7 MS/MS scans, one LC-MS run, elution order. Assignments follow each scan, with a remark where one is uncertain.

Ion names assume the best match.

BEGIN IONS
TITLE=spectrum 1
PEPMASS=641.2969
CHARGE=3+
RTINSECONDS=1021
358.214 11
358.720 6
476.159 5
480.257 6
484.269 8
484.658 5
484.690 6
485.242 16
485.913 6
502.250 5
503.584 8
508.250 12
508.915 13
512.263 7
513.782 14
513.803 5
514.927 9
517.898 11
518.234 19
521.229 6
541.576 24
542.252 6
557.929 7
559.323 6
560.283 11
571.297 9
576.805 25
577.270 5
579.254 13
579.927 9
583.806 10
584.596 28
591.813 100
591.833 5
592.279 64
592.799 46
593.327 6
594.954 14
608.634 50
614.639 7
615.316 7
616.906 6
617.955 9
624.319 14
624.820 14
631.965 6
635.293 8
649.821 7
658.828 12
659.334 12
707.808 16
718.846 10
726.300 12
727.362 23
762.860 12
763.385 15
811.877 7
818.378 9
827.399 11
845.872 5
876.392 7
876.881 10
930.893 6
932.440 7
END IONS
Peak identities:
y6(2+) 358.21
y10(2+) 560.28
y12(2+) 624.32
y13(2+) 707.81
y15(2+) 811.88
y15(3+) 541.58
y16(2+) 876.39
y16(3+) 584.60
b5 508.25
y12-H2O(2+) 615.32
y13-H3PO4(2+) 658.83
y14-H3PO4(2+) 727.36
y16-H3PO4(2+) 827.40
b6-H3PO4 577.27
a5 480.26
parent-H3PO4(3+) 608.63
parent-H2O(3+) 635.29
y12(2+) M+1 624.82
y13-H3PO4(2+) M+1 659.33
Top hit: AVEAHS(ph)GASTTDSSLRPR
Chance of being right: 80%
Neutral mass: 1920.869 Da

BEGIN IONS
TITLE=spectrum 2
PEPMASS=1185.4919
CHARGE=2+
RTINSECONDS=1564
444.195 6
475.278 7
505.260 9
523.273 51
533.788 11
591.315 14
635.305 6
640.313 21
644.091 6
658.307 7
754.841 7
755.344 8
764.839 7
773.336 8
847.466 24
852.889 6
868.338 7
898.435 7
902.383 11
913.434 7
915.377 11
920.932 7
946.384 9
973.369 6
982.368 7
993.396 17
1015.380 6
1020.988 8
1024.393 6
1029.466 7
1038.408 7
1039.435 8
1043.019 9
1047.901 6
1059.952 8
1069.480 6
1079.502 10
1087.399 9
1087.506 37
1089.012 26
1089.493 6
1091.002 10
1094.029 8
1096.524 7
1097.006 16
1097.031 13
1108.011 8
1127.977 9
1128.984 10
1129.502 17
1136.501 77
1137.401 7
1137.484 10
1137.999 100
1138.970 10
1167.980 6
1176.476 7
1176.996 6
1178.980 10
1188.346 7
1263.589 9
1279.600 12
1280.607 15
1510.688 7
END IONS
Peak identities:
y4 523.27
y7 847.47
y11 1279.60
y11(2+) 640.31
y14(2+) 868.34
y16(2+) 946.38
b6 635.31
y4-H2O 505.26
y11-H3PO4(2+) 591.32
y13-H3PO4(2+) 754.84
y18-H2O(2+) 1038.41
b9-H3PO4 993.40
parent-H3PO4(2+) 1136.50
parent-H2O(2+) 1176.48
parent-NH3(2+) 1177.00
y13-H3PO4(2+) M+1 755.34
y11 M+1 1280.61
Top hit: YISDGVEC(cam)S(ph)PPAS(ph)PARPNHR
Chance of being right: 90%
Modified residues: carbamidomethylation on C8, phosphorylation on S9 and phosphorylation on S13; Elemental formula: C93H146N30O37P2S; Theoretical neutral mass: 2368.9661 Da; Precursor mass error: +1.3 ppm; Bonds covered: 5 of 19; Neutral mass: 2368.969 Da

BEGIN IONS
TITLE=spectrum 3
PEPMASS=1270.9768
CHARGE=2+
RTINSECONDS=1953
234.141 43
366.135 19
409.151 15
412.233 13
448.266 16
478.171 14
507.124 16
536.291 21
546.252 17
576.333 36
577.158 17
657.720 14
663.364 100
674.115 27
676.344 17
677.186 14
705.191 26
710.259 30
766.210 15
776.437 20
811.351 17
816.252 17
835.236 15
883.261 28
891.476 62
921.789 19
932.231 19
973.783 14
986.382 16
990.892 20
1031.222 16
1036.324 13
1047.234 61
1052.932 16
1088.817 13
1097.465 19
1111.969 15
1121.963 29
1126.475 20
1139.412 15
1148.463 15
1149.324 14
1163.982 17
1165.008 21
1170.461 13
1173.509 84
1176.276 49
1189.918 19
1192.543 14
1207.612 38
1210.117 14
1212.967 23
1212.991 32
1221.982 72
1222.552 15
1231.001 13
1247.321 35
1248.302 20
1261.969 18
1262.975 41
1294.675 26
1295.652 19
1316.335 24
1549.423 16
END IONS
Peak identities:
y2 234.14
y5 576.33
y6 663.36
y7 776.44
y8 891.48
y11 1207.61
b4 507.12
b5 674.12
b8 1047.23
b9 1176.28
b10 1247.32
b13 1549.42
b15(2+) 883.26
y19-NH3(2+) 1052.93
b4-H3PO4 409.15
b6-H3PO4 705.19
b10-H3PO4 1149.32
b11-H2O 1316.34
b13-H2O(2+) 766.21
parent-H3PO4(2+) 1221.98
parent-H2O(2+) 1261.97
Top hit: DS(ph)HSS(ph)EEDEASSQTDLSQTISK
Chance of being right: 65%
Alternative assignments: DSHS(ph)S(ph)EEDEASSQTDLSQTISK (30%)
Too few site-determining ions to place the modification firmly.
Neutral mass: 2539.939 Da

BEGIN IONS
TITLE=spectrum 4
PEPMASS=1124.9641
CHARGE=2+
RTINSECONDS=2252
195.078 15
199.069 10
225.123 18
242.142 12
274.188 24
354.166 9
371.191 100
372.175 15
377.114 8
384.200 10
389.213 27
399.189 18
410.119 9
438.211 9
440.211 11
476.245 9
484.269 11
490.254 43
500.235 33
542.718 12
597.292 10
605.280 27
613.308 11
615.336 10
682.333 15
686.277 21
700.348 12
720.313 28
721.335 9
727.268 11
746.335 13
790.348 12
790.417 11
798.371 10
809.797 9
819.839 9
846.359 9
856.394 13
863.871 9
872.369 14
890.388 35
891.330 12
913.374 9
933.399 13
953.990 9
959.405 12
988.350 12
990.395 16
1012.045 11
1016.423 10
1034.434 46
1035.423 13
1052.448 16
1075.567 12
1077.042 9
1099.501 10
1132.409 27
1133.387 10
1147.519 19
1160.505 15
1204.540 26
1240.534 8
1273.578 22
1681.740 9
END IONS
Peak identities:
y2 274.19
y3 389.21
y4 490.25
y5 605.28
y6 720.31
y8 988.35
y10 1132.41
b3 371.19
b4 484.27
b5 613.31
b6 700.35
y8-H3PO4 890.39
y10-H3PO4 1034.43
y11-H3PO4 1147.52
y12-H3PO4 1204.54
y13-H2O(2+) 686.28
y15-H2O(2+) 809.80
b2-NH3 225.12
b3-NH3 354.17
b6-H2O 682.33
b10-H2O 1099.50
int(ELE) 372.18
int(QELE) 500.24
Top hit: LQELESC(cam)SGLGSTS(ph)DDTDVR
Chance of being right: 80%
Alternative assignments: LQELESC(cam)SGLGST(ph)SDDTDVR (15%); LQELESC(cam)SGLGS(ph)TSDDTDVR (5%)
Too few site-determining ions to place the modification firmly.
Neutral mass: 2247.914 Da

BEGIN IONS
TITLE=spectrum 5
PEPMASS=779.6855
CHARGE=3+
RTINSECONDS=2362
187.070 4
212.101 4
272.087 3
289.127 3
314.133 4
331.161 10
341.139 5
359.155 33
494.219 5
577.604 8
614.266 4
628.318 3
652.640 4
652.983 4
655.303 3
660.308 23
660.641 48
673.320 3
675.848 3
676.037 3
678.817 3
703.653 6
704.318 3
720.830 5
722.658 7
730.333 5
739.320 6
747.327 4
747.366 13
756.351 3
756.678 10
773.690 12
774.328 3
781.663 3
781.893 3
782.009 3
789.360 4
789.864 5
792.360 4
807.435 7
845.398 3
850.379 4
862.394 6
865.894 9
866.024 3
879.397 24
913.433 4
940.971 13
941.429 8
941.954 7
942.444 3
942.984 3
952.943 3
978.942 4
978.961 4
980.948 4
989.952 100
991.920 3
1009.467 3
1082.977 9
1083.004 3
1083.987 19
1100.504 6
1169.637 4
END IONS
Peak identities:
y9 879.40
y14(2+) 739.32
y16(2+) 862.39
y18(2+) 941.43
y19(2+) 989.95
y21(2+) 1082.98
b4 359.16
b7 614.27
y14-H2O(2+) 730.33
y19-H3PO4(2+) 940.97
y19-H2O(2+) 980.95
b3-H2O 212.10
b4-H2O 341.14
b14-H2O(2+) 720.83
a4 331.16
parent-H2O(3+) 773.69
int(GE) 187.07
Top hit: ATGEPGTFVC(cam)TSHLPAAASAS(ph)PK
Chance of being right: 70%
Alternative assignments: ATGEPGTFVC(cam)TSHLPAAAS(ph)ASPK (15%)
Too few site-determining ions to place the modification firmly.
Neutral mass: 2336.035 Da

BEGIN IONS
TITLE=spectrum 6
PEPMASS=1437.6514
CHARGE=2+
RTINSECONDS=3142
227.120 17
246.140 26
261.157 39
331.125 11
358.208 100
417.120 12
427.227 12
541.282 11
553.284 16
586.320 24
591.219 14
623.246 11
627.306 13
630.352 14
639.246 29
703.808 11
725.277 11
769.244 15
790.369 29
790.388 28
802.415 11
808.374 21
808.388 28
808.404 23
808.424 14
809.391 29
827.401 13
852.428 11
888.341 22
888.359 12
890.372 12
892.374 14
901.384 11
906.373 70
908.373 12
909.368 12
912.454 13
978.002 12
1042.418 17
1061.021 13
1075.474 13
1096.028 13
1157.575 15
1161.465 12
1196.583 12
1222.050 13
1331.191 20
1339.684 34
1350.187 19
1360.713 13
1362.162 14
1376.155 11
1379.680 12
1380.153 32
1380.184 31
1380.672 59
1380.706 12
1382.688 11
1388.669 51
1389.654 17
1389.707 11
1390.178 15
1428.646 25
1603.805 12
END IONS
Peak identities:
y2 261.16
y3 358.21
y5 586.32
y16 1603.81
y16(2+) 802.42
y23(2+) 1196.58
b5 639.25
y11-NH3 1157.58
y21-H2O(2+) 1061.02
b5-H3PO4 541.28
b8-H3PO4 906.37
b22-H3PO4(2+) 1096.03
parent-H3PO4(2+) 1388.67
parent-H2O(2+) 1428.65
Top hit: EVS(ph)SRPST(ph)PGLSVVSGISATSEDIPNK
Chance of being right: 25%
Alternative assignments: EVSS(ph)RPST(ph)PGLSVVSGISATSEDIPNK (25%); EVSS(ph)RPS(ph)TPGLSVVSGISATSEDIPNK (15%); EVS(ph)SRPS(ph)TPGLSVVSGISATSEDIPNK (15%)
Too few site-determining ions to place the modification firmly.
Neutral mass: 2873.288 Da

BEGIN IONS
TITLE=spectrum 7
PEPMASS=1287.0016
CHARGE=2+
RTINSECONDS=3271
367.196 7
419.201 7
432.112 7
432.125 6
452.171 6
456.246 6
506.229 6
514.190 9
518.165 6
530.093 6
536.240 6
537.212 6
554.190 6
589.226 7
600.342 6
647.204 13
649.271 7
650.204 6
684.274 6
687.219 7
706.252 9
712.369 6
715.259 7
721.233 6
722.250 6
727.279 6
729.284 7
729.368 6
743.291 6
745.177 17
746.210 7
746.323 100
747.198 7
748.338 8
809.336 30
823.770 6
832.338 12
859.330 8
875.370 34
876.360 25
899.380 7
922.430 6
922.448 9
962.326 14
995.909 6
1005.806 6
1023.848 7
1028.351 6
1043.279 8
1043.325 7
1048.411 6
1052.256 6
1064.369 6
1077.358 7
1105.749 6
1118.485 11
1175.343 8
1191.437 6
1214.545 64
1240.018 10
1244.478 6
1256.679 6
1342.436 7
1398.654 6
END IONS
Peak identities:
y5 649.27
y6 746.32
y7 875.37
y10 1214.55
y12 1398.65
b4 530.09
b6 745.18
b9 1175.34
y6-NH3 729.28
y13-H2O(2+) 748.34
b4-H3PO4 432.11
b6-H3PO4 647.20
b8-H3PO4 962.33
b8-NH3 1043.28
b9-H3PO4 1077.36
b11-NH3 1342.44
Top hit: C(cam)SDS(ph)QSWEDIAPEIEPC(cam)AENR
Chance of being right: 45%
Alternative assignments: C(cam)S(ph)DSQSWEDIAPEIEPC(cam)AENR (35%); C(cam)SDSQS(ph)WEDIAPEIEPC(cam)AENR (10%)
Too few site-determining ions to place the modification firmly.
Neutral mass: 2571.989 Da

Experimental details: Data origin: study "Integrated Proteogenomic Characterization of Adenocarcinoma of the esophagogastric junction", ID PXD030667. The material is from Homo sapiens. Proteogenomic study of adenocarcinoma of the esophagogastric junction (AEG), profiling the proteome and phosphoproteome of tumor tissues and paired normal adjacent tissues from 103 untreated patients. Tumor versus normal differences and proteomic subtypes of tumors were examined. The proteins underwent trypsin digestion. Instrument: autoflex.